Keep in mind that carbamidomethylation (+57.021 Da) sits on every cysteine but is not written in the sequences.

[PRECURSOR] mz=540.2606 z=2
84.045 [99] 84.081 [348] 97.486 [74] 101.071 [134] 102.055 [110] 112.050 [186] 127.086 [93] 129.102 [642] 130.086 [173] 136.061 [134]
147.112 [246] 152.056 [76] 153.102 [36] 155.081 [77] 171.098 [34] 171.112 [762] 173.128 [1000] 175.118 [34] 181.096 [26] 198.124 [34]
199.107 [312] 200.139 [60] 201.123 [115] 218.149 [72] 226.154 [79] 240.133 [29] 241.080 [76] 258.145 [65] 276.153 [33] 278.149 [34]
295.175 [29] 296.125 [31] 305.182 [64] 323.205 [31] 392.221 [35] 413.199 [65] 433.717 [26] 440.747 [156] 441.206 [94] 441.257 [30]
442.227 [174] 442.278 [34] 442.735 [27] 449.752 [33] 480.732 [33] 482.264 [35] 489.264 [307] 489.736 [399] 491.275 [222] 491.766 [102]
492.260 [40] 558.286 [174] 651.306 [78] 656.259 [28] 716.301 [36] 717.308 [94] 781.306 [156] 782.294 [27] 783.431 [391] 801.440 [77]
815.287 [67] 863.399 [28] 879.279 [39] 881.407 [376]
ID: TPPKS[+79.9663]PSSAK
Match probability: 0.99
Elemental formula: C43H75N12O18P
Monoisotopic mass: 1078.5060 Da
Precursor mass error: +0.6 ppm
Fragment assignments:
84.045 [99](?) 84.081 [348](immonium K-NH3) 97.486 [74](?) 101.071 [134](?) 102.055 [110](?) 112.050 [186](?) 127.086 [93](?) 129.102 [642](y1-H2O) 130.086 [173](y1-NH3) 136.061 [134](?)
147.112 [246](y1) 152.056 [76](?) 153.102 [36](?) 155.081 [77](?) 171.098 [34](?) 171.112 [762](a2) 173.128 [1000](?) 175.118 [34](?) 181.096 [26](b2-H2O) 198.124 [34](?)
199.107 [312](b2) 200.139 [60](y2-H2O) 201.123 [115](y2-NH3) 218.149 [72](y2) 226.154 [79](internal PK) 240.133 [29](?) 241.080 [76](?) 258.145 [65](?) 276.153 [33](?) 278.149 [34](b3-H2O)
295.175 [29](?) 296.125 [31](b5 2+) 305.182 [64](y3) 323.205 [31](internal PPK) 392.221 [35](?) 413.199 [65](?) 433.717 [26](?) 440.747 [156](y9-H3PO4 2+) 441.206 [94](y8 2+) 441.257 [30](?)
442.227 [174](?) 442.278 [34](?) 442.735 [27](?) 449.752 [33](?) 480.732 [33](y9-H2O 2+) 482.264 [35](?) 489.264 [307](y5) 489.736 [399](y9 2+) 491.275 [222](prec-H3PO4 2+) 491.766 [102](?)
492.260 [40](?) 558.286 [174](y6-H3PO4) 651.306 [78](?) 656.259 [28](y6) 716.301 [36](?) 717.308 [94](?) 781.306 [156](?) 782.294 [27](?) 783.431 [391](y8-H3PO4) 801.440 [77](?)
815.287 [67](?) 863.399 [28](y8-H2O) 879.279 [39](?) 881.407 [376](y8)

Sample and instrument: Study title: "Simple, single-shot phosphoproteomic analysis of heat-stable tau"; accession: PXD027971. Organisms in this study: Macaca mulatta and Rattus norvegicus. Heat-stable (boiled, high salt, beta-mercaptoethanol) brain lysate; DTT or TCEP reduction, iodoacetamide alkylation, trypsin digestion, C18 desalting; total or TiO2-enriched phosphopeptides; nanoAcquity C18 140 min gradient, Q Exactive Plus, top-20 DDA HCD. The sample: material: dorsolateral prefrontal cortex; time: 28.6 years of age; age group: aged; extract: heat-stable fraction, TiO2 phosphopeptide enrichment. Proteins were proteolysed with trypsin.